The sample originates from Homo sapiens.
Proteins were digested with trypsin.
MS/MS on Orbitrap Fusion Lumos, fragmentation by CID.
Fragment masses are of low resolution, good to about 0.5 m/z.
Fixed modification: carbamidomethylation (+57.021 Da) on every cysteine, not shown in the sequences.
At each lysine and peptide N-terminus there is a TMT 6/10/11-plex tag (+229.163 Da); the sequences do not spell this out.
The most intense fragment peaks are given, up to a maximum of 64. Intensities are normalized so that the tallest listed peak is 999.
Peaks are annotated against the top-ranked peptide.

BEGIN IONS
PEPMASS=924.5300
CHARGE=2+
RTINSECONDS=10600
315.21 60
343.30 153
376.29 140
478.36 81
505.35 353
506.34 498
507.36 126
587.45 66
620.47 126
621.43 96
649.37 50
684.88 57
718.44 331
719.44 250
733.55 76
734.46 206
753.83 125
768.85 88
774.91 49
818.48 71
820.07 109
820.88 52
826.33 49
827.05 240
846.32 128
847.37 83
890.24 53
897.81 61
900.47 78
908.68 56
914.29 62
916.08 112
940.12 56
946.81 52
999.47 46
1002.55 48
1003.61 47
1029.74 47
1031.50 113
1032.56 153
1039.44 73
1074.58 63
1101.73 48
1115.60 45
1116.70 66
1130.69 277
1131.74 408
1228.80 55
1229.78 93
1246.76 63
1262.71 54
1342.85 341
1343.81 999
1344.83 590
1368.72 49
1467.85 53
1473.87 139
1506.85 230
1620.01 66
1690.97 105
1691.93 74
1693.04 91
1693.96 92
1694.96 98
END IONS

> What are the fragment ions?
a(1) (315.21), b(1) (343.30), y(1) (376.29), a(2) (478.36), y(2) (505.35), b(2) (506.34), b(2) isotope (507.36), y(3) (620.47), b(4) (718.44), y(4) (733.55), y(11)++ (753.83), b(7) (1002.55), y(7) (1031.50), b(8) (1115.60), y(8) (1130.69), b(9) (1228.80), y(10) (1342.85), b(10) (1343.81), b(10) isotope (1344.83)

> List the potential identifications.
1. LYPDVGQLIDEK	99%

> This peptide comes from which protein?
Sestrin-1 (SESN1, Q9Y6P5), residues 367 to 378.

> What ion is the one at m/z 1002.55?
m/z 1002.55 is due to b(7), that is, the first 7 residues (LYPDVGQ), charge 1+.

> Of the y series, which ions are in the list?
y1, y2, y3, y4, y7, y8, y10 and y11.

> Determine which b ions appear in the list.
b1, b2, b4, b7, b8, b9 and b10.